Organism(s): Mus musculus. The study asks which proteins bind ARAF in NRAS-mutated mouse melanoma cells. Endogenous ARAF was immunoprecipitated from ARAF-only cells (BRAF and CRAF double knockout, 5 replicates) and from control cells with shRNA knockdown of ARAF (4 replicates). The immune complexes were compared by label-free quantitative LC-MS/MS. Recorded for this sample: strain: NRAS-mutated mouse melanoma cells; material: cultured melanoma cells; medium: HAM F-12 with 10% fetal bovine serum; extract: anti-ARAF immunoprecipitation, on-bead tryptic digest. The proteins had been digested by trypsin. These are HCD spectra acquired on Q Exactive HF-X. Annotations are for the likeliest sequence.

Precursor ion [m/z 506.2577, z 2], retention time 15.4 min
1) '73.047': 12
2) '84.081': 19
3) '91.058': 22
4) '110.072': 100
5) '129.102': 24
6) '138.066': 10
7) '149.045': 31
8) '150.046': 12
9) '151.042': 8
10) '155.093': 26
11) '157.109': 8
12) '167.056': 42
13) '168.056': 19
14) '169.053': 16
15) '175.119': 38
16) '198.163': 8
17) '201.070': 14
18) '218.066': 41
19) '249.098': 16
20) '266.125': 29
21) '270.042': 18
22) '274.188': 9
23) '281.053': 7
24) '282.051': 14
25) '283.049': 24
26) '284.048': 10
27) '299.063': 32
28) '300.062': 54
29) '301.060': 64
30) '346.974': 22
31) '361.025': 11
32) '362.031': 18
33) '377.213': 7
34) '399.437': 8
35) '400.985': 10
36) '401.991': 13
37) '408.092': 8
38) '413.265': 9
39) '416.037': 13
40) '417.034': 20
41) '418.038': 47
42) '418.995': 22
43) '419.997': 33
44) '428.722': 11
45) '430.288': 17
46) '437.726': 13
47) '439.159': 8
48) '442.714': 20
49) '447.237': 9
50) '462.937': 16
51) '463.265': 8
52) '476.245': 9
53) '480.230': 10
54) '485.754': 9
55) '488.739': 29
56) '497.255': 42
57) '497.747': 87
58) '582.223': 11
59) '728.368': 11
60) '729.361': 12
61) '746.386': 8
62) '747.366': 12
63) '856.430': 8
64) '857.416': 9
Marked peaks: 110.07 (imm H); 497.75 (p-NH3^2); 497.26 (p-H2O^2); 175.12 (y1); 266.13 (b2); 430.29 (y3); 249.10 (b2-NH3); 437.73 (y7^2); 729.36 (y6-NH3); 582.22 (b5); 728.37 (y6-H2O); 428.72 (y7-H2O^2); 413.27 (y3-NH3); 857.42 (y7-NH3); 274.19 (y2); 157.11 (y1-H2O); 746.39 (y6); 856.43 (y7-H2O)
Candidate: HQSNDRVR (almost certain)
Molecular formula: C39H66N18O14 | Calculated mass: 1010.5006 Da | Matched intensity: 33% | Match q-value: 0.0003 | Protein: Telomerase-binding protein EST1A (Smg6, P61406) | Protein positions: 202-209 | Precursor neutral mass: 1010.501 Da